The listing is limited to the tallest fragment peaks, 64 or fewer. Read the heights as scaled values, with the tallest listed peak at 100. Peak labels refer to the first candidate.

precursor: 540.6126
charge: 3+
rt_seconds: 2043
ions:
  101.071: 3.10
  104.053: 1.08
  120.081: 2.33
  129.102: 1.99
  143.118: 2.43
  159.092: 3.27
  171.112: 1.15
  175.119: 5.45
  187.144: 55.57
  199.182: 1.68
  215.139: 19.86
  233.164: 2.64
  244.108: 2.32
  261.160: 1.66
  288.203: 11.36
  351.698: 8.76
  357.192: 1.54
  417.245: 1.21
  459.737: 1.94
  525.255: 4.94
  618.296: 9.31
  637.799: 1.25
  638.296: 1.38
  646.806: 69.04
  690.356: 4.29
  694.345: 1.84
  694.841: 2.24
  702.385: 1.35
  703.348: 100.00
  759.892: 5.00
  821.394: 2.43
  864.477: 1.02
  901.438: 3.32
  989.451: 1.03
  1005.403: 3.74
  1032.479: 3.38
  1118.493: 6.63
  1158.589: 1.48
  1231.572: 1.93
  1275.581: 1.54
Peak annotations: [(175.119, "y1 +R"), (288.203, "y2 +L"), (417.245, "y3 +E"), (702.385, "y5 +RE"), (351.698, "y5^2"), (459.737, "y7^2 +TD"), (525.255, "y8^2 +M"), (618.296, "y9^2 +W"), (646.806, "y10^2 +G"), (703.348, "y11^2 +I"), (759.892, "y12^2 +L"), (215.139, "b2 +TL"), (901.438, "y7-17"), (1032.479, "y8-17"), (1275.581, "y10-17"), (637.799, "y10-18^2"), (638.296, "y10-17^2"), (694.345, "y11-18^2"), (694.841, "y11-17^2"), (187.144, "a2"), (143.118, "int(IG-28)"), (171.112, "int(IG)"), (244.108, "int(GW)"), (357.192, "int(IGW)"), (104.053, "imm. M"), (159.092, "imm. W")]
Proposed peptide: TLIGWMTDREELR (firm, 99%)
Chemical formula: C70H114N20O22S
Organism: Akkermansia muciniphila
Neutral mass: 1618.816 Da

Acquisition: The sample was sourced from Akkermansia muciniphila ATCC BAA-835. Sample conditions: strain: MucT (ATCC BAA-835); material: cells; medium: basal medium; treatment: vehicle control; time: 12 h. The digest was prepared with trypsin. Instrument = Orbitrap Exploris 480; fragmentation = HCD.